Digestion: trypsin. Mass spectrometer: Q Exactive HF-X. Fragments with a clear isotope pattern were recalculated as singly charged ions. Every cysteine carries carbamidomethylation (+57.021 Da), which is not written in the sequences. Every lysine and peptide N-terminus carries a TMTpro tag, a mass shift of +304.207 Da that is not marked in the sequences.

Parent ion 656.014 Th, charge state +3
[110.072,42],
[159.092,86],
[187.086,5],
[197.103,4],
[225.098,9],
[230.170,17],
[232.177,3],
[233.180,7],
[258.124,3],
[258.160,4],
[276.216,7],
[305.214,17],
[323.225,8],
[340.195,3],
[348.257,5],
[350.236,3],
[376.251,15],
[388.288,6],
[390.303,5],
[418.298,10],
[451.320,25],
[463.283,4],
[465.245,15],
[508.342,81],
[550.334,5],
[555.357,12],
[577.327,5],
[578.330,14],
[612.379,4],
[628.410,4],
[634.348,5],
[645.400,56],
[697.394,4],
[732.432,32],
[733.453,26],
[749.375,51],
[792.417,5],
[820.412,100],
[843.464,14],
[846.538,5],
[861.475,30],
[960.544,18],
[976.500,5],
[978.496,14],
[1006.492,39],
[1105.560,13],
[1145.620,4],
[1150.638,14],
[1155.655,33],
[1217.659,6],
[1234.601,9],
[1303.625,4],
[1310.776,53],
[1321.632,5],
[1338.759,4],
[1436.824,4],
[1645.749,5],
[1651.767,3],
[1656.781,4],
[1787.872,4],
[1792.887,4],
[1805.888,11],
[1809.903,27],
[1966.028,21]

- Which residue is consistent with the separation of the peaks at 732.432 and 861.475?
  Measured gap 129.043 versus residue mass 129.043: a match to glutamate (E).

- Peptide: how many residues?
  Residues: 13.

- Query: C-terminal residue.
  Lysine (K)

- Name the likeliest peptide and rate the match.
  1) ASNGDAWVESHGK (prob. 0.99)

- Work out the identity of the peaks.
  110.072: immonium H; 159.092: immonium W; 197.103: int(SH-CO); 225.098: int(SH); 258.124: int(AW); 305.214: tag ion; 348.257: a1; 376.251: b1; 451.320: y1; 463.283: b2; 508.342: y2; 577.327: b3; 634.348: b4; 645.400: y3; 732.432: y4; 749.375: b5; 792.417: a6; 820.412: b6; 843.464: y5-H2O; 861.475: y5; 960.544: y6; 978.496: a7; 1006.492: b7; 1105.560: b8; 1217.659: y8; 1234.601: b9; 1303.625: b10-H2O; 1321.632: b10; 1966.028: parent